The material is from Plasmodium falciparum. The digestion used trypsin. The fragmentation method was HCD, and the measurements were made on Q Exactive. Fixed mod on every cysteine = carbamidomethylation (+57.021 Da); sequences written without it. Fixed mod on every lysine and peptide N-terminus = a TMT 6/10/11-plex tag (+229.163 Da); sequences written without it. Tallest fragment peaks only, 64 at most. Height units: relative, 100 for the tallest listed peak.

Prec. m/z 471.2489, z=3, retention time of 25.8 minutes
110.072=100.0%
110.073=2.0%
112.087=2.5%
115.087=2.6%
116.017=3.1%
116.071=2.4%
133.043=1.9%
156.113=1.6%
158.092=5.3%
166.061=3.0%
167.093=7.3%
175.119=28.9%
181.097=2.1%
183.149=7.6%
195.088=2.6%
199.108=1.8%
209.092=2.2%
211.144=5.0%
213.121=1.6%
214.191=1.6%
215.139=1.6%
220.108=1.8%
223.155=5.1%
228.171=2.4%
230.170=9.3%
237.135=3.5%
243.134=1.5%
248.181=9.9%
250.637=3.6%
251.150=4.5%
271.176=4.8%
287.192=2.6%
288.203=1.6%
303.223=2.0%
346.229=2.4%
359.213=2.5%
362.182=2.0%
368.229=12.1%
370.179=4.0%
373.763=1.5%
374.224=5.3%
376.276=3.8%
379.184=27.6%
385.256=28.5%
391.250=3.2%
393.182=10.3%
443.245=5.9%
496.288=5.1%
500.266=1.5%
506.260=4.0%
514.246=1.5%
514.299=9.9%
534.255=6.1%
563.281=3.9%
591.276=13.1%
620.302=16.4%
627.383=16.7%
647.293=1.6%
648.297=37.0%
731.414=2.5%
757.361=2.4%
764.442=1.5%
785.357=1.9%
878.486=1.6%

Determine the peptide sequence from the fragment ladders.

With a charge of 3+, the precursor at m/z 471.2489 amounts to 1410.725 Da as a neutral molecule.

We read the y series from the C-terminus, starting from water plus a proton (19.018):
y1 175.119: +156.101 = R
y2 288.203: +113.084 = L/I
y3 385.256: +97.053 = P
y4 514.299: +129.043 = E
y5 627.383: +113.084 = L/I
y6 764.442: +137.059 = H
y ion 878.486: +114.044 = tentatively N, or G + G
Final y -> MH+: 533.25 = an unread stretch

From a start of one proton (1.007), the b ions read from the N-terminal end:
b1 287.192: +286.185 = G with the terminal +229.16
b2 374.224: +87.032 = S
b3 534.255: +160.031 = C(+57.02)
b4 591.276: +57.021 = G
b5 648.297: +57.021 = G
b6 785.357: +137.060 = H

The matched peptide is GSCGGHLEPLR, calculated mass 1410.724 Da. These steps cannot tell L from I.

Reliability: confident, 99%
Assignments:
110.072,H immonium
112.087,R-NH3 immonium
133.043,C(cam) immonium
158.092,y1-NH3
167.093,int(GH-CO)
175.119,y1
183.149,int(PL-CO)
195.088,int(GH)
211.144,int(PL)
215.139,int(LE-CO)
223.155,int(HL-CO)
230.170,tag ion
243.134,int(LE)
251.150,int(HL)
271.176,y2-NH3
287.192,b1
288.203,y2
346.229,a2
368.229,y3-NH3
374.224,b2
385.256,y3
393.182,b6(2+)
496.288,y4-H2O
506.260,a3
514.246,b8(2+)
514.299,y4
534.255,b3
563.281,y10(2+)
591.276,b4
620.302,a5
627.383,y5
648.297,b5
757.361,a6
764.442,y6
785.357,b6
878.486,y8